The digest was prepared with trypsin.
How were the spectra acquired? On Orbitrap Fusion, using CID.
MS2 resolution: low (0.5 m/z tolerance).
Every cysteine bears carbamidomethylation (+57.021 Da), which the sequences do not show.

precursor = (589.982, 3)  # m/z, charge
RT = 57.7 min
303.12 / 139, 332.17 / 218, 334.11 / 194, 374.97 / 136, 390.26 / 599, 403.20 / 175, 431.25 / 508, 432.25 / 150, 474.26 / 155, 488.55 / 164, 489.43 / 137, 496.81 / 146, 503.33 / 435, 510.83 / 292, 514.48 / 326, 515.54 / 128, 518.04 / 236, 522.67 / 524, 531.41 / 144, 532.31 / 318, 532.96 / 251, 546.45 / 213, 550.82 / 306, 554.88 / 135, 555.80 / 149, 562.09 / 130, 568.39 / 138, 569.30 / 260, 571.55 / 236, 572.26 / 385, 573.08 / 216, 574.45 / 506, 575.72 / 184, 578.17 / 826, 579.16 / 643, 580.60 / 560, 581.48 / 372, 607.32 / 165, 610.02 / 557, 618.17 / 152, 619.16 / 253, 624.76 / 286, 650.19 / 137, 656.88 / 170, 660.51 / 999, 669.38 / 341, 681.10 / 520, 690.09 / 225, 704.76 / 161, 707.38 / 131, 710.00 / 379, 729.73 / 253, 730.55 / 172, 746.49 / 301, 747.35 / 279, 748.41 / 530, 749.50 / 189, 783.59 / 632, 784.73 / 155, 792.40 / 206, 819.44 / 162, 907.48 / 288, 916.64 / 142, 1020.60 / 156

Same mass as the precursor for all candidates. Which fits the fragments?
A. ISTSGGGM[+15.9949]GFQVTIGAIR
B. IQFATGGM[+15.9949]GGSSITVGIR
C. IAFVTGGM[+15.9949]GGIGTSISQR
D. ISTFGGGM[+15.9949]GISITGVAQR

C, IAFVTGGM[+15.9949]GGIGTSISQR. For the b and y ions, the match counts are 6 for A, 4 for B, 15 for C and 4 for D.

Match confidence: near certain
Peak assignments: y3 (390.26), y7 (748.41), b15-18^2+ (681.10), b4 (431.25), y4 (503.33), y14^2+ (669.38), b5 (532.31), b11^2+ (510.83), b10 (907.48), y13^2+ (619.16), b15^2+ (690.09), b3 (332.17), y16^2+ (792.40), y7 M+1 (749.50), y10^2+ (488.55), b11 (1020.60), b4 M+1 (432.25), y2 (303.12), y7^2+ (374.97), y11^2+ (562.09)